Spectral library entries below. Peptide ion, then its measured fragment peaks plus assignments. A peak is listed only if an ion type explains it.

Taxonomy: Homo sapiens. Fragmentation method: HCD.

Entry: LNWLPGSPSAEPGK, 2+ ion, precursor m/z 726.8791
926.459  687 "y10"
908.442  63 "y10-H2O"
772.382  57 "y8"
685.351  219 "y7"
497.235  46 "int. PGSPSA"
430.227  62 "y4"
426.197  65 "int. PGSPS"
414.214  567 "b3"
412.221  81 "y4-H2O"
397.186  104 "b3-NH3"
396.204  45 "b3-H2O"
385.171  216 "int. PSAE"
301.187  413 "y3"
301.129  65 "int. NW"
283.178  49 "y3-H2O"
256.130  61 "int. PSA"
242.113  99 "int. PGS"
238.119  53 "int. PSA-H2O"
228.134  945 "b2"
211.108  145 "b2-NH3"
204.134  120 "y2"
200.140  77 "a2"
186.124  47 "y2-H2O"
185.092  78 "int. SP"
159.092  999 "imm. W"
159.078  45 "int. SA"
155.081  84 "int. PG"
147.113  84 "y1"
130.087  64 "y1-NH3"
129.103  126 "y1-H2O"
127.087  46 "int. PG-CO"
102.056  51 "imm. E"
P(correct): 99%

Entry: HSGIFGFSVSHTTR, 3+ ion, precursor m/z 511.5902
991.504  119 "y9"
934.484  94 "y8"
833.386  87 "b8"
787.406  185 "y7"
700.375  131 "y6"
601.308  383 "y5"
599.291  147 "b6"
542.275  92 "b5"
514.274  160 "y4"
505.590  233 "precursor-H2O^3"
395.204  96 "b4"
377.213  92 "y3"
301.158  97 "y5^2"
225.099  176 "b2"
175.119  120 "y1"
120.081  999 "imm. F"
110.072  812 "imm. H"
P(correct): 99%

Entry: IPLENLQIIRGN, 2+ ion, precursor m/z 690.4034
1266.717  340 "y11"
1249.693  82 "y11-NH3"
1169.664  805 "y10"
1152.640  213 "y10-NH3"
1056.579  999 "y9"
1039.557  334 "y9-NH3"
1038.575  99 "y9-H2O"
927.537  787 "y8"
910.509  195 "y8-NH3"
813.495  421 "y7"
808.456  97 "b7"
796.469  67 "y7-NH3"
791.433  50 "b7-NH3"
700.410  732 "y6"
695.374  103 "int. PLENLQ"
683.385  210 "y6-NH3"
681.891  52 "precursor-NH3^2"
680.399  48 "b6"
652.404  49 "a6"
633.861  577 "y11^2"
625.349  230 "y11-NH3^2"
624.859  46 "y11-H2O^2"
572.351  402 "y5"
567.313  205 "b5"
555.326  70 "y5-NH3"
550.286  86 "b5-NH3"
539.321  200 "a5"
459.267  318 "y4"
454.227  211 "int. PLEN"
453.272  120 "b4"
442.238  54 "y4-NH3"
357.176  84 "int. LEN"
356.192  46 "int. NLQ"
346.183  283 "y3"
340.186  390 "int. PLE"
329.154  74 "y3-NH3"
324.228  86 "b3"
244.093  51 "int. EN"
243.133  67 "int. LE"
216.098  71 "int. EN-CO"
215.139  55 "int. LE-CO"
211.144  801 "b2"
183.149  899 "a2"
P(correct): 99%